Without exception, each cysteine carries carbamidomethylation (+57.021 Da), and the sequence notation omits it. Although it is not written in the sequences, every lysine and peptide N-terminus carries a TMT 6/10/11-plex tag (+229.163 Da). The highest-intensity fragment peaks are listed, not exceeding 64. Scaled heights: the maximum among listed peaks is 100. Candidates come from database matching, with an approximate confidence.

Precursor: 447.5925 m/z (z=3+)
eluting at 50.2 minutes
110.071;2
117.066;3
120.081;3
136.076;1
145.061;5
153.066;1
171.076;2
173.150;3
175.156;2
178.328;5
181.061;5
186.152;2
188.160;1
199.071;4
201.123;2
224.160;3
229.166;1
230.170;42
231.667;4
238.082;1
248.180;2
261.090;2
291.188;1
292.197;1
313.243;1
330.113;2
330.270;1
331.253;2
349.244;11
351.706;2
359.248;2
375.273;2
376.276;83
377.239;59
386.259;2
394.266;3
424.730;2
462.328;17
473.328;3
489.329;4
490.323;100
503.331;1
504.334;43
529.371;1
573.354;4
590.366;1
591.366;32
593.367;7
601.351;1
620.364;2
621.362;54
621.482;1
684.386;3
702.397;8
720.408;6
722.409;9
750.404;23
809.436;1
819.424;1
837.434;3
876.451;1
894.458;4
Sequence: FIMESGAK
ID confidence: 99%
Chemical formula: C55[13C]8H103N11[15N]2O16S
Protein: Small ribosomal subunit protein uS3 (RPS3, P23396)
Protein's organism: Homo sapiens
Precursor neutral mass: 1339.756 Da
Annotation:
- b2, 490.323
- y1, 376.276
- b1, 377.239
- b3, 621.362
- y3, 504.334
- intact tag, 230.170
- y4, 591.366
- b4, 750.404
- a2, 462.328
- a1, 349.244
- a4, 722.409
- y5-H2O, 702.397
- a3, 593.367
- y5, 720.408
- internal-SG, 145.061
- y4-H2O, 573.354
- b6, 894.458
- internal-SG-CO, 117.066
- y2²⁺, 224.160
- F immonium, 120.081
- b5, 837.434
- internal-ME, 261.090
- y5-H2O²⁺, 351.706
- y1-NH3, 359.248
- b6-H2O, 876.451
- b5-H2O, 819.424
- a5, 809.436

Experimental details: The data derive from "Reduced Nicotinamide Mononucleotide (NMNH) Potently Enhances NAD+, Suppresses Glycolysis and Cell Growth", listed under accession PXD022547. Sample species: Homo sapiens. Conditions of this sample: material: cultured cells. The peptides result from digestion with trypsin. Instrument: Orbitrap Fusion Lumos; fragmentation: HCD.